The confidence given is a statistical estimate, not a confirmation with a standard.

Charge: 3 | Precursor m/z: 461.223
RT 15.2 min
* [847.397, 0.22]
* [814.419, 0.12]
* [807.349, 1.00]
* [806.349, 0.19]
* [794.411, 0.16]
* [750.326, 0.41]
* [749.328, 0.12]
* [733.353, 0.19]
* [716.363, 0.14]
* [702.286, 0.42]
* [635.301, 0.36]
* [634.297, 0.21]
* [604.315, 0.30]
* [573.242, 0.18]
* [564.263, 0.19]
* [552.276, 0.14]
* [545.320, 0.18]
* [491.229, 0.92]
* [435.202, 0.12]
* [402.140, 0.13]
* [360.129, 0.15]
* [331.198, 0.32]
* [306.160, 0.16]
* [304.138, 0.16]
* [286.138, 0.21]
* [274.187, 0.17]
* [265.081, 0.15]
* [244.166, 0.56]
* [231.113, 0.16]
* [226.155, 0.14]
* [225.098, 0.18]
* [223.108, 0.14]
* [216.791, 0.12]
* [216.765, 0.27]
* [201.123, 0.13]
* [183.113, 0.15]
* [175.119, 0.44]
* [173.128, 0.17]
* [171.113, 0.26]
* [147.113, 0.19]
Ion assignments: 147.113 (y1 +K), 244.166 (y2 +P), 331.198 (y3 +S), 491.229 (y4 +C[+57.0215]), 604.315 (y5 +L), 733.353 (y6 +E), 847.397 (y7 +N), 226.155 (y2-H2O)
Rank 1: NPSHVNELC[+57.0215]SPK
Assignment confidence: almost certain, 99%
Other possibilities: nothing close
Mods: carbamidomethylation on C9
Theoretical neutral mass: 1380.6456 Da
Share of listed intensity explained: 29%
Observed mass: 1380.647 Da
Residues whose order the peaks leave open: N1-V5
Probably mixed in: LGDAQEMR/2 at m/z 460.22, with 171.113 (b2), 175.119 (y1), 286.138 (b3), 306.160 (y2), 435.202 (y3), 634.297 (y5), 749.328 (y6), 806.349 (y7)

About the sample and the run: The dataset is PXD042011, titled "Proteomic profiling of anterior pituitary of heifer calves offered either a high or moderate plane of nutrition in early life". Sampled organism(s): Bos taurus. Sample conditions: material: anterior pituitary; treatment: high plane of nutrition; time: 21 weeks of age. Enzymatic digestion was performed using trypsin. Spectra were acquired by HCD fragmentation; the instrument was Q Exactive HF.